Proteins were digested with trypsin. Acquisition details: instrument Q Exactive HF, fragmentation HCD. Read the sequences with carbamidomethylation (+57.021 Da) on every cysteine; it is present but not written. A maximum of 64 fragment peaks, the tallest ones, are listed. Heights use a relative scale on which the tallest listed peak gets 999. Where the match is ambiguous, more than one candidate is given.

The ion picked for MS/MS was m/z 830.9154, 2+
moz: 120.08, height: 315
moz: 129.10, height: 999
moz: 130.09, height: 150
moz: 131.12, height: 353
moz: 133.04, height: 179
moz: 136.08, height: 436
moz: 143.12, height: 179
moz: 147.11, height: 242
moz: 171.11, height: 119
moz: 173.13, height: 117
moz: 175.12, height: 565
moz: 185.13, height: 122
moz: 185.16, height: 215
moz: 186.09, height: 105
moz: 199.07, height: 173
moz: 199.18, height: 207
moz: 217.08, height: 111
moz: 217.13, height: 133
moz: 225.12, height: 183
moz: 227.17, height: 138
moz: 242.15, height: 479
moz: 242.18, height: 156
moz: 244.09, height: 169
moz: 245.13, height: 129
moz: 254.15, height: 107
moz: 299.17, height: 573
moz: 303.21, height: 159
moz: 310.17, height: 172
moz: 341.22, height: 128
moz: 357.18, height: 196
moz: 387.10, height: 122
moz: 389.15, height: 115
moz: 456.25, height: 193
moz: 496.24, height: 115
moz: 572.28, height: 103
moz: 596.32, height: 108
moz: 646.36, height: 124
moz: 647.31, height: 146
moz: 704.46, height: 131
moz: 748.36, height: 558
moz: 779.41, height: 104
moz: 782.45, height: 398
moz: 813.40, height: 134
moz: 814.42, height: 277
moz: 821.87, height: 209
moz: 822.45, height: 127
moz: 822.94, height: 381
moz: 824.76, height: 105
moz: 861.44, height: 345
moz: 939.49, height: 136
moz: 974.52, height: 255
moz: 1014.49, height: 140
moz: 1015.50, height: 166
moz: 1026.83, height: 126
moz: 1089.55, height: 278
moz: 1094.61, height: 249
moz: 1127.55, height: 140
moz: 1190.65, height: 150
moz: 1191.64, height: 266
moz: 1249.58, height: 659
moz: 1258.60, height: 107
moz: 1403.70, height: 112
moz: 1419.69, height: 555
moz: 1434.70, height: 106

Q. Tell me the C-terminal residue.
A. It is arginine (R).

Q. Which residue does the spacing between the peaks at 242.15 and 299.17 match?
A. A gap of 57.02 fits glycine (G), residue mass 57.02.

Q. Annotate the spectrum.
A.
175.12  y(1) +R
647.31  y(5)
748.36  y(6) +T
861.44  y(7) +L
974.52  y(8) +L
1089.55  y(9) +D
1249.58  y(10) +C
1419.69  y(12) +GI
242.15  b(2) +LQ
299.17  b(3) +G
572.28  b(5) +IC
225.12  b(2)-NH3
389.15  internal ICD
133.04  imm(C(cam))

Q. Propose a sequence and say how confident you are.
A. LQGICDLLTQTENR, 99%

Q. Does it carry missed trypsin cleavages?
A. No missed cleavages.